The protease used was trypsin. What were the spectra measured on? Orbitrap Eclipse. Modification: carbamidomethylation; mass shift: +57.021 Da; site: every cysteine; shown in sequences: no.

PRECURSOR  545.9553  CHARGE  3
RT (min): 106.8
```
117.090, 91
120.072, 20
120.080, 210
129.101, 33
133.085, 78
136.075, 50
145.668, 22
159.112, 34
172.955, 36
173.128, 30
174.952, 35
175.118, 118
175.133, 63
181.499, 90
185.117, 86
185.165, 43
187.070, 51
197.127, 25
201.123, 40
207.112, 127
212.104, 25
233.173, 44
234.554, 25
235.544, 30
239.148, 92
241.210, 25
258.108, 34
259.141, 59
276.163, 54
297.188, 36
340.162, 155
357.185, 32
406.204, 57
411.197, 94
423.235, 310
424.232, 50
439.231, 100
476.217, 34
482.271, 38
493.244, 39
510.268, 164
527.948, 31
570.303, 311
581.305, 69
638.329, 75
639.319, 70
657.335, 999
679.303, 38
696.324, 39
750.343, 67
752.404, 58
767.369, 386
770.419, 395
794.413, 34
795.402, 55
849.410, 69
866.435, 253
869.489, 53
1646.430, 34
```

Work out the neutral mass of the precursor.
1634.844 Da, where the mass equals 3 times (m/z − 1.00728).

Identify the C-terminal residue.
It is arginine (R).

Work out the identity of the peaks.
ion	m/z
y1+	175.12
y2+	276.16
y3+	423.24
y4+	570.30
y5+	657.34
y6+	770.42
y7+	869.49
b4+	411.20
b5+	510.27
b6+	581.31
b7+	638.33
b8+	767.37
b9+	866.44
y2-NH3+	259.14
y3-NH3+	406.20
y5-H2O+	639.32
y6-H2O+	752.40
b5-NH3+	493.24
b8-NH3+	750.34
b9-NH3+	849.41
a5+	482.27
int LS-CO	173.13
int GE	187.07
int LS	201.12
int PN	212.10
int AGE	258.11
int PNQ	340.16
int PNQV	439.23
Imm-F	120.08

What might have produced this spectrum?
  APNQVAGEVLSFFTR (prob. 99%)